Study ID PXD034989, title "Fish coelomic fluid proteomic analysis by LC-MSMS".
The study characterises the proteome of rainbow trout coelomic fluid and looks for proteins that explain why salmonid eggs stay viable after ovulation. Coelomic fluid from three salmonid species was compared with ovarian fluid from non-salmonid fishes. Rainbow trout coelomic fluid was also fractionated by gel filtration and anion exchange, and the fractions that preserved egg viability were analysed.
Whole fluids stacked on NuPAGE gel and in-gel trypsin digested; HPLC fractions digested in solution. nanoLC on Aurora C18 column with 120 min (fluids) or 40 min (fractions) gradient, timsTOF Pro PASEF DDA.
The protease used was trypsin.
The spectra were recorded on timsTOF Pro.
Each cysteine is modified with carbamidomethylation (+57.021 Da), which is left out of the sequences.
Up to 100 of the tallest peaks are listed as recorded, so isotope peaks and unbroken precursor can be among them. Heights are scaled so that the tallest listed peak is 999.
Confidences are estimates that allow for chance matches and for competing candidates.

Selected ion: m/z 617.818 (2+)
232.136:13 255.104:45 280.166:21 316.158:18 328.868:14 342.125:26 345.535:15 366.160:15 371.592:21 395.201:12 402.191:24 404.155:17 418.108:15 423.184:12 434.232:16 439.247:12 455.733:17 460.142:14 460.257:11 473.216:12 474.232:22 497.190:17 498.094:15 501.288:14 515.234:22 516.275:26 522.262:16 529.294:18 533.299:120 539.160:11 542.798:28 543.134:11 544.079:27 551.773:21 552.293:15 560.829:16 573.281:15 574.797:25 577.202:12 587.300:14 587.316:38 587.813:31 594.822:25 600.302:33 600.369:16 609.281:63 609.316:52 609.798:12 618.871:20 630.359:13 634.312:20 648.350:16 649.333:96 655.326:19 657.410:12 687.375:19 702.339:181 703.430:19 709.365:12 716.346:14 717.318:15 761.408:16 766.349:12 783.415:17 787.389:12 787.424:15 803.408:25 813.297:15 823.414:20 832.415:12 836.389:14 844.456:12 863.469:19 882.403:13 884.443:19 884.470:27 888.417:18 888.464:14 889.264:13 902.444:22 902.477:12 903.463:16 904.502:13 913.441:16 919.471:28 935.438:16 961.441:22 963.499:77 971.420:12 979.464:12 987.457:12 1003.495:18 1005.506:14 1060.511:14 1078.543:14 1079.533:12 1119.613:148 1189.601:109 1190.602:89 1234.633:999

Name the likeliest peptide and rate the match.
DRTTLDVTTGR
How sure: secure, 99%
Also possible: none

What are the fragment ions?
232.136 y2, 255.104 b2-NH3, 316.158 y3-NH3, 434.232 y4, 474.232 b4, 516.275 y5-NH3, 522.262 b10-NH3 2+, 533.299 y5, 587.316 b5, 609.316 precursor-NH3 2+, 702.339 b6, 761.408 y7, 783.415 b7-H2O, 844.456 y8-H2O, 884.443 b8-H2O, 902.444 b8, 963.499 y9, 1003.495 b9, 1060.511 b10, 1119.613 y10, 1234.633 precursor